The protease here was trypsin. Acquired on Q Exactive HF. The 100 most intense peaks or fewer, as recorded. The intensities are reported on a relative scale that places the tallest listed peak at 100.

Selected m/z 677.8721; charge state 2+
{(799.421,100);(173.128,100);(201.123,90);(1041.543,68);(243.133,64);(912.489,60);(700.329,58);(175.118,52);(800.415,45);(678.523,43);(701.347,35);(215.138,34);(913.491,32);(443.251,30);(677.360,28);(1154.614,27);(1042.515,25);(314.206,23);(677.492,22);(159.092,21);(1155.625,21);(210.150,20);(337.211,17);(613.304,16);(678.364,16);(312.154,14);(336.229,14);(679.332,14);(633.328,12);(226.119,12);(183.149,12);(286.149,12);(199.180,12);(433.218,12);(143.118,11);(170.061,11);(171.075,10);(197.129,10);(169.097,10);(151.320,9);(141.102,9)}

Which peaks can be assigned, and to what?
- a2, 173.128
- y1, 175.118
- b2, 201.123
- int. IE-CO, 215.138
- int. IE, 243.133
- y2-NH3, 286.149
- b3, 314.206
- y3-NH3, 433.218
- b4, 443.251
- y4, 613.304
- y5, 700.329
- y7, 912.489
- y7+i, 913.491
- y8, 1041.543
- y9, 1154.614
- y9+i, 1155.625

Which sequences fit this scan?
{"SIIEIVSYFQR": "confident, 99%"}

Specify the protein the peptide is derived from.
EF-hand calcium-binding domain-containing protein 3 (EFCAB3, Q8N7B9), residues 157 to 167.

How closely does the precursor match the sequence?
Taking 677.8719 as the calculated m/z, the error equals +0.3 ppm.

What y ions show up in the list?
y1, y4, y5, y7, y8 and y9.

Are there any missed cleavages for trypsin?
Missed cleavages: none.